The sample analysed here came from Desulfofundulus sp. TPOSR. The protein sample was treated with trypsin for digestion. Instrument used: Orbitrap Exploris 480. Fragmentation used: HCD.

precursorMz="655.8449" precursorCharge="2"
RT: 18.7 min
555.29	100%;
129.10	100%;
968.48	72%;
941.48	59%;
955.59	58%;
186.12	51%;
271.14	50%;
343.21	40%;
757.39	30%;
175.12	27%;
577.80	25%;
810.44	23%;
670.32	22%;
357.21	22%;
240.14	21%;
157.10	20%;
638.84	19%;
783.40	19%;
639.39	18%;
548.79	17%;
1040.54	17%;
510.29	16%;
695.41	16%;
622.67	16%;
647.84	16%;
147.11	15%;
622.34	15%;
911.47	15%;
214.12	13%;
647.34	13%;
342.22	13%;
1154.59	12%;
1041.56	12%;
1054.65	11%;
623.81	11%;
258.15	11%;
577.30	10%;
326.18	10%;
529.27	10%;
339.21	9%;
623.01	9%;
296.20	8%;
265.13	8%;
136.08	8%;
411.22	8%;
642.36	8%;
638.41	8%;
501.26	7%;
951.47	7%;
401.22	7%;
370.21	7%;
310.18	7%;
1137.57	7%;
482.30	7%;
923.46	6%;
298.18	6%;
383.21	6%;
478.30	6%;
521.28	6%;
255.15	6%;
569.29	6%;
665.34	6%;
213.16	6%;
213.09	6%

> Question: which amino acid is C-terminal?
Lysine [K].

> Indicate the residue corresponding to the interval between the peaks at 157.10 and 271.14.
The observed gap, 114.04, agrees with the residue mass of asparagine (N), 114.04.

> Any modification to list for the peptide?
Negative.

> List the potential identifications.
{"GVNVMDGKVTYK": "99%"}

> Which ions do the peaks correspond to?
147.11 is y1 +K, 310.18 is y2 +Y, 411.22 is y3 +T, 510.29 is y4 +V, 695.41 is y6 +GK, 810.44 is y7 +D, 941.48 is y8 +M, 1040.54 is y9 +V, 1154.59 is y10 +N, 577.80 is y10²⁺, 157.10 is b2 +GV, 271.14 is b3 +N, 370.21 is b4 +V, 501.26 is b10²⁺, 339.21 is y6-H2O²⁺, 923.46 is y8-H2O, 1137.57 is y10-NH3, 569.29 is y10-NH3²⁺, 129.10 is a2, 342.22 is a4, 136.08 is imm(Y)